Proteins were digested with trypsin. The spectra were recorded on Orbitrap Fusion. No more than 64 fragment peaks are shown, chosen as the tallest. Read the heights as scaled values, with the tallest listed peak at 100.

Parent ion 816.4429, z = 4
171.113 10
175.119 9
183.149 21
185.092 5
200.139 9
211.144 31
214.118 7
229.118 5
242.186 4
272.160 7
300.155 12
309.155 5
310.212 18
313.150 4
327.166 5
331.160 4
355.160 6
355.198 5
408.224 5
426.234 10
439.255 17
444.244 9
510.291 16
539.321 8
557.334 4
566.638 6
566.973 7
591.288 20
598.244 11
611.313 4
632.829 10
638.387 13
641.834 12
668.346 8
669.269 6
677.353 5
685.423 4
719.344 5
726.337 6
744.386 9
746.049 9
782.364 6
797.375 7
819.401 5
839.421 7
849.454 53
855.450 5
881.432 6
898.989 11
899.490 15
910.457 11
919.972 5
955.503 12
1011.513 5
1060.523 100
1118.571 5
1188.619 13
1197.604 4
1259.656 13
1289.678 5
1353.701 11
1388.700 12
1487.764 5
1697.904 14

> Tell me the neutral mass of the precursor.
3261.742 Da, which is the difference m/z − 1.00728 multiplied by 4.

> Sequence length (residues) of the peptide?
Its length is 32 residues.

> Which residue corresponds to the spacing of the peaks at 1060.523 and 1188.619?
Difference 128.096, in line with lysine (K) (residue mass 128.095).

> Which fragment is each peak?
175.119 y1 +R
591.288 y5
719.344 y6 +Q
1060.523 y9 +PIM
1188.619 y10 +K
1259.656 y11 +A
1388.700 y12 +E
1487.764 y13 +V
744.386 y13^2+
1697.904 y15 +PL
849.454 y15^2+
566.638 y15^3+
898.989 y16^2+ +V
1289.678 y25^2+
171.113 b2 +LG
272.160 b3 +T
444.244 b5 +TA
557.334 b6 +L
685.423 b7 +K
641.834 b14^2+
1353.701 b15 +A
677.353 b15^2+
355.198 b4-H2O
426.234 b5-H2O
539.321 b6-H2O
632.829 b14-H2O^2+
668.346 b15-H2O^2+
183.149 internal-PL-CO
200.139 internal-AK
211.144 internal-PL
229.118 internal-VE
242.186 internal-LK
300.155 internal-DAI
310.212 internal-IVP
331.160 internal-GTTA
355.160 internal-PGAE
439.255 internal-PLVE
510.291 internal-PLVEA
638.387 internal-PLVEAK
566.973 y15^3+ isotope
899.490 y16^2+ isotope

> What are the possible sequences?
LGTTALKPGAEGADAIVPLVEAKPIMQPFGDR (99%)

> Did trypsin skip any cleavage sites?
No site was missed.

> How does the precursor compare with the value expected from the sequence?
Using the theoretical m/z of 816.4431, one obtains an error of -0.2 ppm.

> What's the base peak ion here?
The ion y9 accounts for m/z 1060.523: the last 9 residues (PIMQPFGDR), charge 1+.